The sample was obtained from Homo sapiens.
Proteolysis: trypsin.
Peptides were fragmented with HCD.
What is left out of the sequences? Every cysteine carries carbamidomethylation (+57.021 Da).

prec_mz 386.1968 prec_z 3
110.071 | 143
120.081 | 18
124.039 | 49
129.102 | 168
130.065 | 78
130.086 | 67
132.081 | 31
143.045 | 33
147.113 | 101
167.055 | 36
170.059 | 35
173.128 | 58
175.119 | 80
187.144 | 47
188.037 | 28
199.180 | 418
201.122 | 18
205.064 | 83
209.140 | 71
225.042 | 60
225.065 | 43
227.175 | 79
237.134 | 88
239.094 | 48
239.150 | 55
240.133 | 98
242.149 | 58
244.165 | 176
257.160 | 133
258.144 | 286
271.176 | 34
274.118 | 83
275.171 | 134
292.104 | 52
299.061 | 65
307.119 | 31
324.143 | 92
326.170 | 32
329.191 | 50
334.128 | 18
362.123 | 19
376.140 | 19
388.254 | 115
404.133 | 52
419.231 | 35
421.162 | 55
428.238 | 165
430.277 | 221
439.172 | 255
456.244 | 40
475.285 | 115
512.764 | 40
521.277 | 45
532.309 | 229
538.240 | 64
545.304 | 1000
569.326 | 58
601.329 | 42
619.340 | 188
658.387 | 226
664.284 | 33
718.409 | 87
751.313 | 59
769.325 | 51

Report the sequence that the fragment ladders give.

A neutral mass of 1155.569 Da follows from the precursor at m/z 386.1968 with charge 3+.

y ions in order from the C-terminus, measured from water plus a proton (19.018):
y1 147.113: +128.095 = K
y2 275.171: +128.058 = Q
y3 388.254: +113.083 = L/I
y4 475.285: +87.031 = S
y5 532.309: +57.024 = G
y6 619.340: +87.031 = S
y7 718.409: +99.069 = V
MH+ exceeds the last y ion by 438.17, corresponding to a gap of unknown composition

The b ions, taken from the N-terminus, build up from a proton (1.007):
b(n) 439.172: +438.165 = a gap of unknown composition
b(n) 538.240: +99.068 = V
b(n) 769.325: +231.085 = a gap, perhaps A + C(+57.02)
Going from the last b ion to the whole peptide (MH+ minus water): 369.24 = a gap of unknown composition

Result: [438.165]VSGSLQK, incomplete where a mass is shown. Leu and Ile weigh the same, so both are written L.

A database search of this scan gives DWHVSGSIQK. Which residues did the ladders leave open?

438.165 Da is DWH, whose residues add up to 438.165.
The whole peptide comes to 1155.567 Da, against 1155.569 measured.

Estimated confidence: 99%
Fragment annotation: immonium H at 110.071 | y(1)-H2O at 129.102 | y(1)-NH3 at 130.086 | y(1) at 147.113 | y(2)-H2O at 257.160 | y(2)-NH3 at 258.144 | a(2) at 274.118 | y(2) at 275.171 | y(3) at 388.254 | y(8)-H2O^2 at 419.231 | b(3)-H2O at 421.162 | y(8)^2 at 428.238 | b(3) at 439.172 | y(4) at 475.285 | y(9)-NH3^2 at 512.764 | y(9)^2 at 521.277 | y(5) at 532.309 | b(4) at 538.240 | y(6)-H2O at 601.329 | y(6) at 619.340 | b(6)-H2O at 664.284 | y(7) at 718.409 | b(7)-H2O at 751.313 | b(7) at 769.325